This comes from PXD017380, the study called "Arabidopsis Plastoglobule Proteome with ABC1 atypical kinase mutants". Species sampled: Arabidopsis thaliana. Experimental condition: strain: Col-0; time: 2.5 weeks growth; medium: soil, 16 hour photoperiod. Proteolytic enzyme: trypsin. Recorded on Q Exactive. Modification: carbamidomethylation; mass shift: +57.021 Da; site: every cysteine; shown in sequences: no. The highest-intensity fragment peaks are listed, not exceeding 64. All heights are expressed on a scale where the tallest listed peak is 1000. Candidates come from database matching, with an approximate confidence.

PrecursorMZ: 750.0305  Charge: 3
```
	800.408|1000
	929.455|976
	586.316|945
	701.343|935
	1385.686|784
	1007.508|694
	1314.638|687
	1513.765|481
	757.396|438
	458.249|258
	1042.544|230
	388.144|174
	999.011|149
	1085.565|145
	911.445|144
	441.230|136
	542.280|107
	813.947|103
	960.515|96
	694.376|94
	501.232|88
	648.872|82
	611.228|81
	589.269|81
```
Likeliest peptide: SM[+15.9949]SANDIKAGTNIEVDGAPWR - confident
Modified residues: oxidation on M2
Elemental formula: C94H150N28O34S
Calculated monoisotopic mass: 2247.0590 Da
Matched intensity: 89%
Bond coverage: 11 of 20
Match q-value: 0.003
Measured neutral mass: 2247.070 Da
Specificity: one end was not made by the enzyme
Peak labels:
```
	800.408|1000 [y7]
	929.455|976 [y8]
	586.316|945 [y5]
	701.343|935 [y6]
	1385.686|784 [y13]
	1007.508|694 [y19^2]
	1314.638|687 [y12]
	1513.765|481 [y14]
	757.396|438 [y14^2]
	458.249|258 [y3]
	1042.544|230 [y9]
	388.144|174 [n/a]
	999.011|149 [y19-NH3^2]
	1085.565|145 [n/a]
	911.445|144 [y8-H2O]
	441.230|136 [y3-NH3]
	542.280|107 [n/a]
	813.947|103 [y15^2]
	960.515|96 [n/a]
	694.376|94 [n/a]
	501.232|88 [n/a]
	648.872|82 [n/a]
	611.228|81 [n/a]
	589.269|81 [n/a]
```